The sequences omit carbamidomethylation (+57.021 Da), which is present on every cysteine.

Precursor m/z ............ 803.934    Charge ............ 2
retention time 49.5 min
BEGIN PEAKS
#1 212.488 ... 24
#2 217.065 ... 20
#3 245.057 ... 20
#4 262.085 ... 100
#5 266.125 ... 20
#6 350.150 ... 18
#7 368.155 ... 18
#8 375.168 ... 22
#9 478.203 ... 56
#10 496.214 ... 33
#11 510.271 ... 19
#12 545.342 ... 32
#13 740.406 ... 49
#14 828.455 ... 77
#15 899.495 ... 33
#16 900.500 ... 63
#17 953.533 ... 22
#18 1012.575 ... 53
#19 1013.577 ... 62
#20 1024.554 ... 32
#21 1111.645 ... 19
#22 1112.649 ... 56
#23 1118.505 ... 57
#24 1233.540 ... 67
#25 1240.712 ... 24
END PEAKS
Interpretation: ETHQVLAPADGIVTR
Estimated probability: 0.90
Runners-up: none close
Bonds covered: 6 of 14
Peaks accounted for:
| m/z | ion |
|---|---|
| 828.455 | y8 |
| 1013.577 | y10 isotope |
| 478.203 | b4-H2O |
| 1012.575 | y10 |
| 899.495 | y9 |
| 496.214 | b4 |
| 545.342 | y5 |
| 1111.645 | y11 |
| 368.155 | b3 |

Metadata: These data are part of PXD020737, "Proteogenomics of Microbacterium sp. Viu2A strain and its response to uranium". Species sampled: Microbacterium sp. Recorded for this sample: strain: Viu2A. The enzyme used for digestion was trypsin. Acquired on Q Exactive HF.